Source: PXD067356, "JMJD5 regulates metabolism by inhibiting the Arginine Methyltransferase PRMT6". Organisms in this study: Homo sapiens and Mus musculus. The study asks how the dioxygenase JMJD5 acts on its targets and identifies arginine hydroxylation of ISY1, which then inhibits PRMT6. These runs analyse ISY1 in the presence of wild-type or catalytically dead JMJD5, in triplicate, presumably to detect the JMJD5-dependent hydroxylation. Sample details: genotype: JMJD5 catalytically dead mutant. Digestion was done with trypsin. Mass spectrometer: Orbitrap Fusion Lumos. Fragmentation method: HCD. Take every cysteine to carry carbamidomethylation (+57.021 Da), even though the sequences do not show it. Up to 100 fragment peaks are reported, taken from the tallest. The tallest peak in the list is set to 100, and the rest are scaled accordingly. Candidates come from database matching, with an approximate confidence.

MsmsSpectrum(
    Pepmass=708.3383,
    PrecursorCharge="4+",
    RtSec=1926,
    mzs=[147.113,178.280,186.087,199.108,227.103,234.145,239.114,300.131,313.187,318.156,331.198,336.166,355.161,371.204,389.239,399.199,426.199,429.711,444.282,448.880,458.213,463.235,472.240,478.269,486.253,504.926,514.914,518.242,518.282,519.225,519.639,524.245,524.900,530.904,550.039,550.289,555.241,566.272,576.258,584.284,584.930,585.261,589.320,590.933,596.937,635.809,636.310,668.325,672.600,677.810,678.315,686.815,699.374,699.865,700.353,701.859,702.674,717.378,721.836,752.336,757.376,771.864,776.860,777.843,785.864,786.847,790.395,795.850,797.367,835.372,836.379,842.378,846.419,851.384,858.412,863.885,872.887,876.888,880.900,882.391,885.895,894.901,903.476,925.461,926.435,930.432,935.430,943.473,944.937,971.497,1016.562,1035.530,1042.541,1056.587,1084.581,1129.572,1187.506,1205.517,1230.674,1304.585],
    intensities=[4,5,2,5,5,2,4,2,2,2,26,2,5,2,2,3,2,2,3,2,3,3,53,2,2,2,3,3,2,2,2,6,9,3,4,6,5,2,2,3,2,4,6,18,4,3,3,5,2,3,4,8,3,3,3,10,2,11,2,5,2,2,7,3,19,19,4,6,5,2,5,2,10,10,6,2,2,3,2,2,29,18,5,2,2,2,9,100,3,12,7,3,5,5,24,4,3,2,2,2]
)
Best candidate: TPHTFPHSRYMSQMSVPEQAELEK [confident]
Formula: C123H188N34O39S2
Calculated monoisotopic mass: 2829.3214 Da
Cleavages seen: 15 of 23
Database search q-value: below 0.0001
From protein: Pericentriolar material 1 protein (PCM1, Q15154)
Location: 79-102
Organism: Homo sapiens
Observed mass: 2829.324 Da
Order taken from the database: T1-P2, T4-F5, P6-M11, L22-E23
Assignments: y8 (943.47) | y8^2 (472.24) | b15-18^2 (885.90) | b13^2 (785.86) | b15^2 (894.90) | y6 (717.38) | y7 (846.42) | b14^2 (851.38) | b16-18^2 (935.43) | b13-18^2 (776.86) | y5 (589.32) | b13^3 (524.25) | internal PEQAEL (668.33) | b2 (199.11) | internal PE (227.10) | internal PEQAE (555.24) | internal PEQ (355.16) | y9 (1042.54) | y10 (1129.57) | b11^2 (678.32) | y1 (147.11) | b15^3 (596.94) | internal HT (239.11) | y15-17^2 (876.89) | y6-17 (700.35) | b5 (584.28) | y8-18^2 (463.24) | y3 (389.24) | b3-18 (318.16) | b12^2 (721.84) | b3 (336.17) | y4 (518.28) | b14-18^2 (842.38) | internal PEQA (426.20) | b5-18 (566.27) | y8-18 (925.46)